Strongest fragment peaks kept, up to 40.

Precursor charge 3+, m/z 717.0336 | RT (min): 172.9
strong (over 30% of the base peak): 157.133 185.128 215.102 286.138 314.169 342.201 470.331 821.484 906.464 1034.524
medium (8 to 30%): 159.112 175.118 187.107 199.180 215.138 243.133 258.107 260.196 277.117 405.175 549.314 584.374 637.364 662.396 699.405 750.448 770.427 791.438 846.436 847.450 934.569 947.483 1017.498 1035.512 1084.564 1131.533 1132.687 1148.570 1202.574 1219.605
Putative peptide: AIEIFEQVASNTM(+15.99)DNPLLK - 0.99
Mods: oxidation on M13
Chemical formula: C94H153N23O32S
Matched intensity: 40%
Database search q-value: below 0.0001
Taxon: Danio rerio
Order not shown by the fragments: A1-I2, I4-V8, A9-N11, P16-L17, L18-K19
Peaks accounted for:
157.133 → a2
185.128 → b2
260.196 → y2
314.169 → b3
405.175 → int. FEQ
470.331 → y4
584.374 → y5
699.405 → y6
846.436 → y7
947.483 → y8
1084.564 → y10-CH4SO
1131.533 → y10-NH3
1202.574 → y11-NH3
1219.605 → y11
Looks chimeric with: VDALQDEINFLR [z=2] - y1 175.118, b2 215.102, b3 286.138, y4 549.314, y5 662.396, y6 791.438, y7 906.464, y8 1034.524

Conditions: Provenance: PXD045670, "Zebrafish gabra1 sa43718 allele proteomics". Organism(s): Danio rerio. The sample: material: whole brain homogenate. Proteolysis was carried out with trypsin. The mass spectrometer was Q Exactive.